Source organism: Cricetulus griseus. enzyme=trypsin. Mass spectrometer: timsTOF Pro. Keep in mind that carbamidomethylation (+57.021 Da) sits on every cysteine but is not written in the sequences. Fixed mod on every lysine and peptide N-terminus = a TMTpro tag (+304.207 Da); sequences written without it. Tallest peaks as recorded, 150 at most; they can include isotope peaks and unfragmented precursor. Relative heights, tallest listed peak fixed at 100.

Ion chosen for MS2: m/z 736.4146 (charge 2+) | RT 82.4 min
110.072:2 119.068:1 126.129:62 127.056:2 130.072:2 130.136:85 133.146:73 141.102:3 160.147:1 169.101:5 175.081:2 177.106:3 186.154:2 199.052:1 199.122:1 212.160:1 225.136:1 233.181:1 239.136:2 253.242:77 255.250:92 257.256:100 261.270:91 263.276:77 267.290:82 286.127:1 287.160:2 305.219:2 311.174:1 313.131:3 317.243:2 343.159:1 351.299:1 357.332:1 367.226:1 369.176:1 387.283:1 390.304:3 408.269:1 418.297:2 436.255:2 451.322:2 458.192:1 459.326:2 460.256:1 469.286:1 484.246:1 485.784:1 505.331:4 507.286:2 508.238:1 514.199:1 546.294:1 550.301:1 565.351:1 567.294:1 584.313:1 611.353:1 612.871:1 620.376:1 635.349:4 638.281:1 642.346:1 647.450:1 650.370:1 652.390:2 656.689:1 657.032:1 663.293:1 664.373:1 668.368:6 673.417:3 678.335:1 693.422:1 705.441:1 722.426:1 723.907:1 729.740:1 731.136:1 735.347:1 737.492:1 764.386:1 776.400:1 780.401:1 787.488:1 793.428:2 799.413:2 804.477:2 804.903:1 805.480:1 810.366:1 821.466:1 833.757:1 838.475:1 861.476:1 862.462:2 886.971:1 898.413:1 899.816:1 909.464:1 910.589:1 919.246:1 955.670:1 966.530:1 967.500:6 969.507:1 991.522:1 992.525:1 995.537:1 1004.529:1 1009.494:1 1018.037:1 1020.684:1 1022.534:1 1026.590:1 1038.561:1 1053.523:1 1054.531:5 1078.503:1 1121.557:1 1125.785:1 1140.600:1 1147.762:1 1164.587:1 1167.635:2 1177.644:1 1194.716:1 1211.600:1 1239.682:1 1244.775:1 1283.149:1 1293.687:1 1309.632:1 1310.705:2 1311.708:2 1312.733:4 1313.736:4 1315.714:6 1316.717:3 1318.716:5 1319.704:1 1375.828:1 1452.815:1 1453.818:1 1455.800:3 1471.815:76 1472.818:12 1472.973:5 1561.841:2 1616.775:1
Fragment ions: 451.322 -> y1, 611.353 -> y2, 668.368 -> y3, 799.413 -> y4, 967.500 -> y6, 484.246 -> y6^2, 1054.531 -> y7, 418.297 -> b1, 505.331 -> b2, 673.417 -> b4, 861.476 -> b6, 390.304 -> a1, 1471.815 -> p, 126.129 -> reporter ion, 130.136 -> reporter ion, 133.146 -> reporter ion, 1472.818 -> p iso1
Interpretation: LSPAMGCK (confidence 90%)
Calculated mass: 1470.8184 Da
Share of listed intensity explained: 34%
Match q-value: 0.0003
Order not fixed by the main ion series: P3-A4
Likely also present: MAQWSNK, charge 2, m/z 736.91; its peaks: 635.349 -> b3, 652.390 -> y3, 838.475 -> y4, 966.530 -> y5